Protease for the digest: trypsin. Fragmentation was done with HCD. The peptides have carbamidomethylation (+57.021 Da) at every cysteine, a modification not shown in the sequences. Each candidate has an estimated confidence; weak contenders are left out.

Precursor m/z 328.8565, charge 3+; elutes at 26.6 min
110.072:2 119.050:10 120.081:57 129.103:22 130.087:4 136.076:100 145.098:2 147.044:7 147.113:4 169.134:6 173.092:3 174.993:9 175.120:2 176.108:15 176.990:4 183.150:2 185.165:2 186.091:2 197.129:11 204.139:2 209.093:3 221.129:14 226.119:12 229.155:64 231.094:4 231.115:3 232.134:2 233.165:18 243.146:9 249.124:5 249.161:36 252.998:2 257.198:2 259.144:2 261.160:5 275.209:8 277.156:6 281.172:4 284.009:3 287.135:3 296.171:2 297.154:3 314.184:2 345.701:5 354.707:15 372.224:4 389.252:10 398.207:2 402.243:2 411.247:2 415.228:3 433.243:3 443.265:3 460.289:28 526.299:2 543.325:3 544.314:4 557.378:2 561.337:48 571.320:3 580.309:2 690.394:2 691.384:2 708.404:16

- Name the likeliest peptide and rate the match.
  YIFTANKK, secure, 99%

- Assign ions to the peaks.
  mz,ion
136.076,immonium Y
120.081,immonium F
561.337,y5
249.161,a2
460.289,y4
129.103,y1-H2O
233.165,int IF-CO
708.404,y6
354.707,y6^2+
221.129,int FT-CO
389.252,y3
243.146,int NK
275.209,y2
277.156,b2
261.160,int IF
249.124,int FT
345.701,y6-H2O^2+
281.172,y5^2+
147.113,y1
130.087,y1-NH3
372.224,y3-NH3
544.314,y5-NH3
231.115,int FT-H2O
543.325,y5-H2O
415.228,int TANK
433.243,int IFTA
287.135,int TAN
443.265,y4-NH3
173.092,int TA
690.394,y6-H2O
411.247,y7^2+
314.184,int ANK
691.384,y6-NH3
257.198,y2-H2O
145.098,int TA-CO
259.144,b2-H2O
402.243,y7-H2O^2+